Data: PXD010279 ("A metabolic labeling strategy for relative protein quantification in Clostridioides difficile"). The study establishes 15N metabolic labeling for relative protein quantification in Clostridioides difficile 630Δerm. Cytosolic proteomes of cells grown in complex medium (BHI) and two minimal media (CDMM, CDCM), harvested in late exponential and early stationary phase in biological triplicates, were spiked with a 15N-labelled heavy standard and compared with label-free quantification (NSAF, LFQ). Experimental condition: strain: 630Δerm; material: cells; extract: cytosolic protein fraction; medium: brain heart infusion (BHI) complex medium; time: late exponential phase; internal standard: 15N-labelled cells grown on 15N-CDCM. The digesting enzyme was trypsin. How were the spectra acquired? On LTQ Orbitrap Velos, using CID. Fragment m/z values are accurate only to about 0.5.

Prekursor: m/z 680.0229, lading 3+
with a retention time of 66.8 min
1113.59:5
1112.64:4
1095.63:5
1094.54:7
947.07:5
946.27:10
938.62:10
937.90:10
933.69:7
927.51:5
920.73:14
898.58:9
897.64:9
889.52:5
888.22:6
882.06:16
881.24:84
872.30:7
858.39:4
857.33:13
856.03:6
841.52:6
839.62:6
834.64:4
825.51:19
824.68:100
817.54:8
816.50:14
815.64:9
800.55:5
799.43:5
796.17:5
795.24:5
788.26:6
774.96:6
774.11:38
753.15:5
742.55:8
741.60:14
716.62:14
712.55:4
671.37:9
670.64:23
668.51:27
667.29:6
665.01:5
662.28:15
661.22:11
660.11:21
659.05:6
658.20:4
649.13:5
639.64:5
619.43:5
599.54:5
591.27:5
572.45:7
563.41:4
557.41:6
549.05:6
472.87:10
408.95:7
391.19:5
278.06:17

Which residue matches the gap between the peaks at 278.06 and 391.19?
Difference 113.13, in line with leucine or isoleucine (L/I) (residue mass 113.08).

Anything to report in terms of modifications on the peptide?
No reportable modification.

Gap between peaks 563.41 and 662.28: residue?
Gap 98.87: valine (V), residue mass 99.07.

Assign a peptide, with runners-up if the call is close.
YNITDINFIKPGVGETTR
Certainty: 0.99
Could also be: nothing close

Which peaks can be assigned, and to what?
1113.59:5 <?>
1112.64:4 <?>
1095.63:5 <b9 13C>
1094.54:7 <b9>
947.07:5 <?>
946.27:10 <?>
938.62:10 <?>
937.90:10 <y17++>
933.69:7 <?>
927.51:5 <?>
920.73:14 <?>
898.58:9 <?>
897.64:9 <?>
889.52:5 <?>
888.22:6 <?>
882.06:16 <?>
881.24:84 <y16++>
872.30:7 <?>
858.39:4 <?>
857.33:13 <?>
856.03:6 <?>
841.52:6 <?>
839.62:6 <?>
834.64:4 <?>
825.51:19 <?>
824.68:100 <y15++>
817.54:8 <y8 13C>
816.50:14 <y8>
815.64:9 <y15-H2O++>
800.55:5 <?>
799.43:5 <?>
796.17:5 <?>
795.24:5 <?>
788.26:6 <?>
774.96:6 <?>
774.11:38 <y14++>
753.15:5 <?>
742.55:8 <?>
741.60:14 <?>
716.62:14 <y13++>
712.55:4 <?>
671.37:9 <?>
670.64:23 <?>
668.51:27 <?>
667.29:6 <?>
665.01:5 <?>
662.28:15 <y6>
661.22:11 <?>
660.11:21 <y12++>
659.05:6 <?>
658.20:4 <?>
649.13:5 <?>
639.64:5 <?>
619.43:5 <?>
599.54:5 <?>
591.27:5 <?>
572.45:7 <?>
563.41:4 <y5>
557.41:6 <?>
549.05:6 <?>
472.87:10 <y9++>
408.95:7 <?>
391.19:5 <b3>
278.06:17 <b2>

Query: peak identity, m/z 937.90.
What appears at m/z 937.90 is y17++, namely the last 17 residues (NITDINFIKPGVGETTR), charge 2+.